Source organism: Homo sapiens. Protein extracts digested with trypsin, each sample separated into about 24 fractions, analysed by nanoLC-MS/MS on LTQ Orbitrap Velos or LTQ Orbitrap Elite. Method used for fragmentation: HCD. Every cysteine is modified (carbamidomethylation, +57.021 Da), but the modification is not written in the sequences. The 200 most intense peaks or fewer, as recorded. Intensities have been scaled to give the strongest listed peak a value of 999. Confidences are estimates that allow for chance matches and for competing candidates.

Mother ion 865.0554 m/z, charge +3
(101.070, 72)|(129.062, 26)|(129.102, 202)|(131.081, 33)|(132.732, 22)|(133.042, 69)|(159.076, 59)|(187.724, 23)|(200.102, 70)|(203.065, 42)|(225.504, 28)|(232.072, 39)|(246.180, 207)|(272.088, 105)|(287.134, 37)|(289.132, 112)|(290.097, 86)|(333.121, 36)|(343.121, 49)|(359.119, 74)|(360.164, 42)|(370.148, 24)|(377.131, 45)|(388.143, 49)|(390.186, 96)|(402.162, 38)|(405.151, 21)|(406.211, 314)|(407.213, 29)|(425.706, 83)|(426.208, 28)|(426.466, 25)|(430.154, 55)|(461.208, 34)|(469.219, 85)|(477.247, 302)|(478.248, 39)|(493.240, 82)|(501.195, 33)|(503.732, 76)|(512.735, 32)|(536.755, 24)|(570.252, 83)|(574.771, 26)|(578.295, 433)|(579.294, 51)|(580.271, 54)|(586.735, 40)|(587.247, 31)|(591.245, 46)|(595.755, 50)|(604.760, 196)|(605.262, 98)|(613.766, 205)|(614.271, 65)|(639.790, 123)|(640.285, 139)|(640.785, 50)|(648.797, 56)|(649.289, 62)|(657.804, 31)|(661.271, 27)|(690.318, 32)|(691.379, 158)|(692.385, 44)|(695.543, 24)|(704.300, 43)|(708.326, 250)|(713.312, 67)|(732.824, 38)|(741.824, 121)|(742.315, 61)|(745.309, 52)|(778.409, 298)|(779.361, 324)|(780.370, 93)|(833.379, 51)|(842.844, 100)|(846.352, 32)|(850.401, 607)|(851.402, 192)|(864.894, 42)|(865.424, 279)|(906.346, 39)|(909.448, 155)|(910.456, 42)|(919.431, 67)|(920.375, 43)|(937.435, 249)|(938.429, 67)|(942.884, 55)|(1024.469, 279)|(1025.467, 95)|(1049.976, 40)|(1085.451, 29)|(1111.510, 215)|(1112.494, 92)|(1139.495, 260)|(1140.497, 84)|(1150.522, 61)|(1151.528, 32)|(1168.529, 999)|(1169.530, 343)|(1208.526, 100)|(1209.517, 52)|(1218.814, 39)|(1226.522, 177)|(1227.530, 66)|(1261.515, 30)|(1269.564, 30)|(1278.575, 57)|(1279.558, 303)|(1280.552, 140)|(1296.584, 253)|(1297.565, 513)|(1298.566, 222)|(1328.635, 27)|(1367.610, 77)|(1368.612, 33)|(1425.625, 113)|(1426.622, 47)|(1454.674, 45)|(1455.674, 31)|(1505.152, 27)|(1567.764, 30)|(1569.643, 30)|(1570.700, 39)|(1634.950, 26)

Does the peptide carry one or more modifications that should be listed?
No, nothing to report.

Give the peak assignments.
{"246.180": "y2", "406.211": "y3", "477.247": "y4", "578.295": "y5", "691.379": "y6", "778.409": "y7", "909.448": "y8", "1111.510": "y10", "1168.529": "y11", "1296.584": "y12", "648.797": "y12 2+", "1367.610": "y13", "1454.674": "y14", "493.240": "b5", "580.271": "b6", "708.326": "b7", "779.361": "b8", "390.186": "b8 2+", "850.401": "b9", "425.706": "b9 2+", "937.435": "b10", "469.219": "b10 2+", "1024.469": "b11", "512.735": "b11 2+", "1139.495": "b12", "570.252": "b12 2+", "1226.522": "b13", "613.766": "b13 2+", "1297.565": "b14", "649.289": "b14 2+", "1425.625": "b15", "713.312": "b15 2+", "741.824": "b16 2+", "842.844": "b18 2+", "1150.522": "y11-H2O", "1278.575": "y12-H2O", "639.790": "y12-H2O 2+", "690.318": "b7-H2O", "833.379": "b9-NH3", "919.431": "b10-H2O", "503.732": "b11-H2O 2+", "1208.526": "b13-H2O", "604.760": "b13-H2O 2+", "1279.558": "b14-H2O", "640.285": "b14-H2O 2+", "704.300": "b15-H2O 2+", "732.824": "b16-H2O 2+", "942.884": "b20-H2O 2+", "1269.564": "a14", "131.081": "int(AS-CO)", "159.076": "int(AS)", "200.102": "int(QA)", "203.065": "int(SD)", "272.088": "int(SSD-H2O)", "287.134": "int(SQA)", "289.132": "int(CK)", "290.097": "int(SSD)", "333.121": "int(TAC)", "377.131": "int(SSDS)", "388.143": "int(QGSD)", "402.162": "int(DSAQ)", "101.070": "immonium Q", "133.042": "immonium C(cam)", "407.213": "y3 isotope", "426.208": "b9 2+ isotope", "478.248": "y4 isotope", "579.294": "y5 isotope", "605.262": "b13-H2O 2+ isotope", "614.271": "b13 2+ isotope", "640.785": "b14-H2O 2+ isotope", "692.385": "y6 isotope", "780.370": "b8 isotope", "851.402": "b9 isotope", "910.456": "y8 isotope", "1025.467": "b11 isotope", "1140.497": "b12 isotope", "1151.528": "y11-H2O isotope", "1169.530": "y11 isotope", "1227.530": "b13 isotope", "1280.552": "b14-H2O isotope", "1298.566": "b14 isotope", "1368.612": "y13 isotope", "1426.622": "b15 isotope", "1455.674": "y14 isotope"}

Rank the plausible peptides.
KGGSYSQAASSDSAQGSDMSLTACKV (confident, 99%)

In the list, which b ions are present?
b5, b6, b7, b8, b9, b10, b11, b12, b13, b14, b15, b16 and b18.

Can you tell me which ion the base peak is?
The peak at m/z 1168.529 is the ion y11, which here means the last 11 residues (GSDMSLTACKV), charge 1+.

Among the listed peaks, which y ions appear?
y2, y3, y4, y5, y6, y7, y8, y10, y11, y12, y13 and y14.